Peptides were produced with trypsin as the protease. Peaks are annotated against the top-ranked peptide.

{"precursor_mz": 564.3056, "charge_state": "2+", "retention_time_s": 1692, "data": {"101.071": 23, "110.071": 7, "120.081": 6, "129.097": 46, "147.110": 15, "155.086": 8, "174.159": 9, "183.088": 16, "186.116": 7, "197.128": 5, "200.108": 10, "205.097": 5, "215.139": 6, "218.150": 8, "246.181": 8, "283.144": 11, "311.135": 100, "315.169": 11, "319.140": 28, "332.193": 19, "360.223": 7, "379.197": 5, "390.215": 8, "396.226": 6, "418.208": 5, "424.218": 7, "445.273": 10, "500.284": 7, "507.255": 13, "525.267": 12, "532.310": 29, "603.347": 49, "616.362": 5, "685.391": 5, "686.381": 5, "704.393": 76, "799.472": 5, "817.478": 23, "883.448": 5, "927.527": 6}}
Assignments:
* 101.071 = immonium Q
* 147.110 = y1
* 197.128 = LT-H2O internal
* 215.139 = LT internal
* 218.150 = y2
* 311.135 = b3
* 315.169 = y3-NH3
* 332.193 = y3
* 396.226 = a4
* 424.218 = b4
* 445.273 = y4
* 507.255 = b5-H2O
* 525.267 = b5
* 532.310 = y5
* 603.347 = y6
* 686.381 = y7-H2O
* 704.393 = y7
* 799.472 = y8-H2O
* 817.478 = y8
* 927.527 = y9-H2O
Suggested sequence: [-17.0265]-QAQLTASINAK
Confidence: confident, 99%
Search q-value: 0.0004; Residues the ladder does not order: Q1-Q3